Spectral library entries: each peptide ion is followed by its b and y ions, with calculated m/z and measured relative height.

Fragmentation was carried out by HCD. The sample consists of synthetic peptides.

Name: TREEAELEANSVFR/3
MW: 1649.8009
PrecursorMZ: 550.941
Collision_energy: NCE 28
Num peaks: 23
175.119 60 y1+
258.156 20 b2+
294.143 20 b5++
322.187 170 y2+
347.188 10 y6++
358.664 100 b6++
415.206 100 b7++
421.256 150 y3+
468.251 30 y8++
479.727 110 b8++
508.288 270 y4+
515.246 40 b9++
516.241 80 b4+
587.278 190 b5+
615.784 40 b11++
622.331 529 y5+
693.368 639 y6+
716.321 999 b6+
822.410 370 y7+
829.405 480 b7+
935.495 80 y8+
958.448 280 b8+
1029.485 80 b9+

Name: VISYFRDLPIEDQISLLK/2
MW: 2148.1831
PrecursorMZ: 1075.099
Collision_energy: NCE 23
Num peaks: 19
260.197 500 y2+
460.313 749 y4+
701.456 999 y6+
788.904 250 b13++
816.483 250 y7+
845.446 250 b14++
881.452 749 b7+
888.962 749 b15++
945.504 749 b16++
969.023 500 y16++
994.536 999 b8+
1002.046 749 b17++
1155.662 500 y10+
1204.672 250 b10+
1268.746 250 y11+
1333.715 500 b11+
1448.742 999 b12+
1689.885 500 b14+
1890.001 500 b16+

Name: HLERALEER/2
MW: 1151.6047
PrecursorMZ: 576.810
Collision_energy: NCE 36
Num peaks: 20
175.119 659 y1+
251.150 410 b2+
304.162 999 y2+
360.711 20 b6++
380.193 40 b3+
387.217 150 y6++
425.233 60 b7++
433.204 20 y3+
451.738 60 y7++
489.754 50 b8++
508.280 90 y8++
536.294 70 b4+
546.288 50 y4+
607.331 20 b5+
617.325 190 y5+
720.415 70 b6+
773.426 50 y6+
849.458 619 b7+
902.469 20 y7+
978.500 280 b8+